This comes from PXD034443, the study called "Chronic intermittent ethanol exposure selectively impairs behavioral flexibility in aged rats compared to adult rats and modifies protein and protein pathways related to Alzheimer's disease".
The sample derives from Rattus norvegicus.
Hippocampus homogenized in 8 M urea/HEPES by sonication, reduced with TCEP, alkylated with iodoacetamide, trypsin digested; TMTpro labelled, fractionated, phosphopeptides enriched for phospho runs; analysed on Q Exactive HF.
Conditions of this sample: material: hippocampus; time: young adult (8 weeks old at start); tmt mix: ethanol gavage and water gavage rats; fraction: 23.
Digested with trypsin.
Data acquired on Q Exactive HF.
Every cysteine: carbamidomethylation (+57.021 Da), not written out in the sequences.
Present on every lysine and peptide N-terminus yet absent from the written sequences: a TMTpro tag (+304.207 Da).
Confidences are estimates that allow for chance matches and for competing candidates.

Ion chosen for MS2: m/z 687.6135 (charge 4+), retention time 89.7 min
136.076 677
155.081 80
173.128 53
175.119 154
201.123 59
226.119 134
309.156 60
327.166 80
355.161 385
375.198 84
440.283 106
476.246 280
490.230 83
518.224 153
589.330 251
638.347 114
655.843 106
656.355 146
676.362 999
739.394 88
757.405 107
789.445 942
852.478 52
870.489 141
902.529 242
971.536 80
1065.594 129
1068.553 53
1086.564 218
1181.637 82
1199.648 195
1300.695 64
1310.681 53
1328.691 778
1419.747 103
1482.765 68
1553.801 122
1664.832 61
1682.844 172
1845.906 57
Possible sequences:
1. TSYTLTDLEPGAEYIISITAER [99%]
Chemical formula: C116[13C]7H196N26[15N]2O42
Precursor mass error: +0.4 ppm
Share of listed intensity explained: 94%
Cleavages seen: 17 of 21
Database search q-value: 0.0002
Measured neutral mass: 2746.425 Da
Residues whose order the peaks leave open: T1-Y3, P10-G11, A20-E21
Peaks accounted for: 676.362 [y6], 789.445 [y7], 1328.691 [b9], 136.076 [Imm-Y], 355.161 [EPGA internal], 476.246 [y4], 589.330 [y5], 902.529 [y8], 1086.564 [b7], 1199.648 [b8], 1682.844 [b13], 175.119 [y1], 518.224 [PGAEY internal], 656.355 [b3], 870.489 [b5], 226.119 [PGA internal], 1065.594 [y9], 1553.801 [b12], 638.347 [b3-H2O], 757.405 [b4], 1419.747 [y13], 739.394 [b4-H2O], 375.198 [y3], 1181.637 [b8-H2O], 155.081 [PG internal], 971.536 [b6], 1482.765 [b11], 1300.695 [a9], 1664.832 [b13-H2O], 201.123 [IS internal], 1845.906 [b14], 1310.681 [b9-H2O], 1068.553 [b7-H2O], 173.128 [IS-CO internal], 852.478 [b5-H2O]